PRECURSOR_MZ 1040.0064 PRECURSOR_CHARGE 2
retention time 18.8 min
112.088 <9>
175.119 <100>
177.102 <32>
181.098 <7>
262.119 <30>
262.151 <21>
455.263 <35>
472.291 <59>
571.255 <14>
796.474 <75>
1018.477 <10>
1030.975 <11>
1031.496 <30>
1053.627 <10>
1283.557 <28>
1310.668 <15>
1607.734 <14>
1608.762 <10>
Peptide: (+57.02)-FGPTEYC(+57.02)NTRPVQPISR, probability 40%
Measured neutral mass: 2077.998 Da
Peak labels:
y1 175.119
y2 262.151
y4 472.291
y7 796.474
y9 1053.627
b2 262.119
b10 1283.557
b13 1607.734
y4-NH3 455.263
y11-NH3 1310.668
b5-H2O 571.255
a1 177.102
p-NH3^2 1031.496
Imm-R-NH3 112.088

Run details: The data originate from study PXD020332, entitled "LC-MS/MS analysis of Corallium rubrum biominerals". The sample comes from Corallium rubrum. The digest was prepared with trypsin. Spectra from Q Exactive HF.